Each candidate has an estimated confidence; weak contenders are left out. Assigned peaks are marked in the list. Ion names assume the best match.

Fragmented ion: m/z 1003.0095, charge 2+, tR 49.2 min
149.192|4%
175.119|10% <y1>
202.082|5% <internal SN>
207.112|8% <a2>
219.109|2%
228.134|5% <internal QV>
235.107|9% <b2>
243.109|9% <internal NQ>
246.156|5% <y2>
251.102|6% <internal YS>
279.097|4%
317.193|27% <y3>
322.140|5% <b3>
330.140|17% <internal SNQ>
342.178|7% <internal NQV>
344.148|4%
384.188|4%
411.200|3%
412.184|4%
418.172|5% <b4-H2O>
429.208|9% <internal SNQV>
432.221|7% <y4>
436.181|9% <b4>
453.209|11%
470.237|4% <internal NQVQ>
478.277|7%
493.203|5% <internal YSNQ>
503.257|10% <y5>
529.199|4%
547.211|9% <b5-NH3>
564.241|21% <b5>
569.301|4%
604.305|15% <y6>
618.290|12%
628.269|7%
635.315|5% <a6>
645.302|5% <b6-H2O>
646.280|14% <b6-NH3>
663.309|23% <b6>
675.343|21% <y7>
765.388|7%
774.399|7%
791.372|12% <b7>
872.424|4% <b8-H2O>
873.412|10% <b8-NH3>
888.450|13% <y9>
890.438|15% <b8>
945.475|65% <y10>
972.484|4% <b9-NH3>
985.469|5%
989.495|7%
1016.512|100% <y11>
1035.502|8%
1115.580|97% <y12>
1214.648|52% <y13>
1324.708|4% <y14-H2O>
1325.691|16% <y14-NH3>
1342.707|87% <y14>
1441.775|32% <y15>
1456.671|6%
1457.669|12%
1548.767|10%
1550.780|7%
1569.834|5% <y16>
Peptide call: AYSNQVQVVAGNVATADAAR
Posterior probability: 0.99
Mods: none; Molecular formula: C84H137N27O30; Theoretical neutral mass: 2004.0025 Da; Precursor mass error: +1.0 ppm; Cleavages seen: 17 of 19; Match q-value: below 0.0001; Species: Paracoccus denitrificans

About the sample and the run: The sample was sourced from Paracoccus denitrificans SD1. Sample conditions: material: cells. The peptides result from digestion with trypsin. Spectra were recorded on Orbitrap Exploris 480 using HCD fragmentation.